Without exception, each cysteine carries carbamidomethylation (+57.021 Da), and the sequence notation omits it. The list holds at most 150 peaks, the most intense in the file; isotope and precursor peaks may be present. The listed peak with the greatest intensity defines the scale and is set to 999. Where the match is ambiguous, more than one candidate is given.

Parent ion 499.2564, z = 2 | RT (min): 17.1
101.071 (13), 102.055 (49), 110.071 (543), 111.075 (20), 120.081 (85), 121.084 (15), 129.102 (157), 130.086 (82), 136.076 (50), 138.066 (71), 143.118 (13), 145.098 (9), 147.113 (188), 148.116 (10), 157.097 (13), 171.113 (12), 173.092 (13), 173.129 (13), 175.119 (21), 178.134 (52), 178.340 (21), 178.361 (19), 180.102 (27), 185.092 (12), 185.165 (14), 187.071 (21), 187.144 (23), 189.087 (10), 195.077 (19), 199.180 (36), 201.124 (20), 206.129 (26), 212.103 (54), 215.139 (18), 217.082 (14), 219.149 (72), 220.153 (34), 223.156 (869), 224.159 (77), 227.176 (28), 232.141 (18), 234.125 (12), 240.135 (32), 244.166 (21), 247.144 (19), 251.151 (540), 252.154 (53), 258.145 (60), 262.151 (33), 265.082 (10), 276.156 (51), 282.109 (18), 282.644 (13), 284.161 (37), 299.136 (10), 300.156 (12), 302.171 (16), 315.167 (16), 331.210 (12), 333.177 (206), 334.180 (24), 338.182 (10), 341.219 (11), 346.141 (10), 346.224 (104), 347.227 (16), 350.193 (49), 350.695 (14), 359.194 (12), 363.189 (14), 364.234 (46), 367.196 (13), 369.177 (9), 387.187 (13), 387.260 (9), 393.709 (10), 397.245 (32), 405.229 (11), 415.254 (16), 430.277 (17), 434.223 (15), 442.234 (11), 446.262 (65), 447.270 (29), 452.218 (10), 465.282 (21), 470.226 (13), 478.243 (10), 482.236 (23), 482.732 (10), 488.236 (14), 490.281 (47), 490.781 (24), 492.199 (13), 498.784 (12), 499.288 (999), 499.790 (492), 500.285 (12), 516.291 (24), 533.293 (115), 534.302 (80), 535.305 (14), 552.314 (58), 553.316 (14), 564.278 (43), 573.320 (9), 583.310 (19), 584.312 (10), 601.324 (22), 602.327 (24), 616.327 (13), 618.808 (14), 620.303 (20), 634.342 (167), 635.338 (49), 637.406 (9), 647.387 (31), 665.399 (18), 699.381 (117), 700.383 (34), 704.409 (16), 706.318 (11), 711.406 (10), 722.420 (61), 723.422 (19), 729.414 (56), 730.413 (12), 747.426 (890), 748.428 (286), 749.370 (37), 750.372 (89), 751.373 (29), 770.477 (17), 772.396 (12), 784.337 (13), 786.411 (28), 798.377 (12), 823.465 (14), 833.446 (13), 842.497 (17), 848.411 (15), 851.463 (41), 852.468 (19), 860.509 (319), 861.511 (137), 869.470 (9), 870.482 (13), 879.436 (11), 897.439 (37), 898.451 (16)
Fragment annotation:
- 175.119: y1 +R
- 232.141: y2 +G
- 331.210: y3 +V
- 430.277: y4 +V
- 602.327: y6 +GD
- 699.381: y7 +P
- 350.193: y7(2+)
- 786.411: y8 +S
- 393.709: y8(2+)
- 442.234: y9(2+) +P
- 212.103: b2 +NP
- 299.136: b3 +S
- 195.077: b2-17
- 282.109: b3-17
- 350.695: y7(2+) iso1
- 700.383: y7 iso1
Possible sequences:
1. NPSPGDVVGR - 90%
Formula: C41H68N14O15
Calculated monoisotopic mass: 996.4989 Da
Mass error: -0.6 ppm
Share of listed intensity explained: 5%
Backbone bonds with an ion: 8 of 9
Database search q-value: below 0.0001
Observed mass: 996.498 Da
Stretches of unproven order: G5-D6

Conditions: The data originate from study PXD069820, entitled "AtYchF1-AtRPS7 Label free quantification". Taxon: Arabidopsis thaliana. Sample conditions: material: whole seedlings; time: 11 days old. The digest was prepared with trypsin. Fragmentation by HCD; spectra measured on Orbitrap Fusion Lumos.